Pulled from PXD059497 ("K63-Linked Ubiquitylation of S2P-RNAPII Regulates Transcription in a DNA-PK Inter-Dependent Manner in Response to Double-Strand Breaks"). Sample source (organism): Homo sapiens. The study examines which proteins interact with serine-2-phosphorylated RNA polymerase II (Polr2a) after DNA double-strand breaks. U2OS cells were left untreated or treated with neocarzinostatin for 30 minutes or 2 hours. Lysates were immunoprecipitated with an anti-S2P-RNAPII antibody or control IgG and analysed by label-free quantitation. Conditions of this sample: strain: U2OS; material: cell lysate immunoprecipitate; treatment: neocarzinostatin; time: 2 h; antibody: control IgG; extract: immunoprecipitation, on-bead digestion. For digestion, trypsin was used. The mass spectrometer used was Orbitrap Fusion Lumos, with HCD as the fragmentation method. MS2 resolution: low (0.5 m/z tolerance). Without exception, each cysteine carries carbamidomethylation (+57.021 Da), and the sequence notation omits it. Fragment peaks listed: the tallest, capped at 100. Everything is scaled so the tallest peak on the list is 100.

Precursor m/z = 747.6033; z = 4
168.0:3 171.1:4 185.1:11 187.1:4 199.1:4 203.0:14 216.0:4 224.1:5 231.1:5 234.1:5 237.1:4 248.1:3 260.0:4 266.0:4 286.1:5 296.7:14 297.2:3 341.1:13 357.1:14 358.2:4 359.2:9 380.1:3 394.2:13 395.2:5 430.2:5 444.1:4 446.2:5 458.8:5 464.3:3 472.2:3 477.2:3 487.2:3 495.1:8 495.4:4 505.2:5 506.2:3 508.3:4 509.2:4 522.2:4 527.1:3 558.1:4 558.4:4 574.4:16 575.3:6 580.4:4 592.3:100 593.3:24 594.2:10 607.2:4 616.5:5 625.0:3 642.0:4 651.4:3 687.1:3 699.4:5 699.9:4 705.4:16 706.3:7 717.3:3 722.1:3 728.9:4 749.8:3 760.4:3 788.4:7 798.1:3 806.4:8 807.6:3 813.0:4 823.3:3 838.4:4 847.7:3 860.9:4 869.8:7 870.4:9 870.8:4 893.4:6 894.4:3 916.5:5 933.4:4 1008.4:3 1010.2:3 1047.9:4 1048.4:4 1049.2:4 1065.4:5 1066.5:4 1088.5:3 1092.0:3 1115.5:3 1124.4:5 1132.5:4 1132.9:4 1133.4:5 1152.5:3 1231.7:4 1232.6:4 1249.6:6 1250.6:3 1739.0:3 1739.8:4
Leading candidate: TEKYEHKSEVKTYDPSGDSTLPTCSK [99%]
Modifications: only the fixed ones | Chemical formula: C127H199N33O48S | Calculated mass: 2986.3866 Da | Share of listed intensity explained: 52% | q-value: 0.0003 | Neutral mass: 2986.384 Da | Stretches of unproven order: T1-E2, E5-K7, S8-E9, K11-D14, S25-K26
Peak annotations: y_2 at 234.1 | y_3 at 394.2 | y_4 at 495.1 | y_4++ at 248.1 | y_5 at 592.3 | y_5++ at 296.7 | y_6 at 705.4 | y_7 at 806.4 | y_8 at 893.4 | y_9 at 1008.4 | y_10 at 1065.4 | y_11 at 1152.5 | y_12 at 1249.6 | b_2 at 231.1 | b_3 at 359.2 | b_4 at 522.2 | b_7 at 916.5 | b_9 at 1132.5 | b_10 at 1231.7 | y_4-H2O at 477.2 | y_12-NH3 at 1232.6 | y_16-NH3 at 1739.8 | b_3-H2O at 341.1 | b_9-NH3 at 1115.5 | a_2 at 203.0 | b_14-H2O+++ or y_5-H2O at 574.4 | y_5 13C at 593.3 | y_6 13C at 706.3 | y_8 13C at 894.4 | y_10 13C at 1066.5 | y_12 13C at 1250.6